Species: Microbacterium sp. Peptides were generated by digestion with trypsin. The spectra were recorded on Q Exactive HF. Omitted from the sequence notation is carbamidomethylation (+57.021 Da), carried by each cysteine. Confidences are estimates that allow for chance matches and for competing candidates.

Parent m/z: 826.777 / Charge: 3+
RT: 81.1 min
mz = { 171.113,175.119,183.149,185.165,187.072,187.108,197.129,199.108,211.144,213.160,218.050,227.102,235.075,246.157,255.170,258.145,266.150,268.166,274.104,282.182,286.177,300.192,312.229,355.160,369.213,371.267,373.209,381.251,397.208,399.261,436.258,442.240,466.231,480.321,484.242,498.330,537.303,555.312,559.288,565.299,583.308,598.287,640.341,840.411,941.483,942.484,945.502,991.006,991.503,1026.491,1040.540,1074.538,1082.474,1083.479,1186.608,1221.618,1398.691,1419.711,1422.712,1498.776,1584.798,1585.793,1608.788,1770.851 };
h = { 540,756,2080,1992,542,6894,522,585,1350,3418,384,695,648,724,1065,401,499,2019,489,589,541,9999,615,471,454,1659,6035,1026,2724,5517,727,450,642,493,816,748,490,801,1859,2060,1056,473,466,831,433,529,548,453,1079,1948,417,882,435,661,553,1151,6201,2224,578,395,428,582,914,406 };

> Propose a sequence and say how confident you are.
* SVLVVPLGESVPDEQKEIWPEK [confident, 99%]

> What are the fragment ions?
mz,ion
373.209,y3
559.288,y4
1186.608,y9
1398.691,y11
1584.798,y13
1770.851,y15
991.006,y17++
1040.540,y18++
187.108,b2
300.192,b3
399.261,b4
498.330,b5
258.145,y2-H2O
282.182,b3-H2O
381.251,b4-H2O
480.321,b5-H2O
371.267,a4
171.113,internal LG
183.149,internal PL-CO
185.165,internal VL-CO
187.072,internal GE
197.129,internal VP
199.108,internal PE-CO
211.144,internal PL
213.160,internal VL
227.102,internal PE
268.166,internal PLG
274.104,internal GES
312.229,internal VLV
397.208,internal PLGE
484.242,internal PLGES
583.308,internal PLGESV
598.287,internal PDEQK
1585.793,y13 iso1
Likely interfering peptide: RGEVPTPDDDLQADMYELADAR, 3+, precursor 826.38. Ions: y1 175.119, y2 246.157, b4 442.240, b6 640.341, b10 1082.474, y9 1083.479